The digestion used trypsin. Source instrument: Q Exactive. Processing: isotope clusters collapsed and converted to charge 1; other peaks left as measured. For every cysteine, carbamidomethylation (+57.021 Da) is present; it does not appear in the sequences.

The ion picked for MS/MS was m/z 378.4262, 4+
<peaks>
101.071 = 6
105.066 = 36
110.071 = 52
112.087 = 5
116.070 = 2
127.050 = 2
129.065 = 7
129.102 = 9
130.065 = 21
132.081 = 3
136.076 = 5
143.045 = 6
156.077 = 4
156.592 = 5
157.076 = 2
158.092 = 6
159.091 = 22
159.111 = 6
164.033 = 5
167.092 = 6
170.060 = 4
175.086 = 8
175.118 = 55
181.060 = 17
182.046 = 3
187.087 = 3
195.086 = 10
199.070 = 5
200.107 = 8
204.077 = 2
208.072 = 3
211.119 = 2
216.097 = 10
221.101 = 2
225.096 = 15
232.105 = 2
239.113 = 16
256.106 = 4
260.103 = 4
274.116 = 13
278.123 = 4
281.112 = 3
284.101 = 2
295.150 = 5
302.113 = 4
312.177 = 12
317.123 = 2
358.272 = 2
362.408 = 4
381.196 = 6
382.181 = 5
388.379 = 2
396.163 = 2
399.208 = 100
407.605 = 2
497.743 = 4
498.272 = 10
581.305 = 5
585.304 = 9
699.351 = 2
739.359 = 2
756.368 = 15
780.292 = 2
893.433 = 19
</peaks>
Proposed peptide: SQDWTHGNSVSHR
Confidence: very high
Modified residues: none; Chemical formula: C62H91N23O22; Share of listed intensity explained: 70%
Interpreted peaks: imm(Q) 101.071, imm(H) 110.071, imm(R-NH3) 112.087, y2^2 156.592, y1-NH3 158.092, imm(W) 159.091, int HG-CO 167.092, y1 175.118, int HG 195.086, b2-NH3 199.070, y3^2 200.107, int TH-CO 211.119, b2 216.097, int TH-H2O 221.101, int SH 225.096, int TH 239.113, int DW-CO 274.116, y2-NH3 295.150, int DW 302.113, y2 312.177, y3-H2O 381.196, y3-NH3 382.181, int HGNS 396.163, y3 399.208, y9^2 497.743, y4 498.272, y5 585.304, y6 699.351, y7 756.368, y8 893.433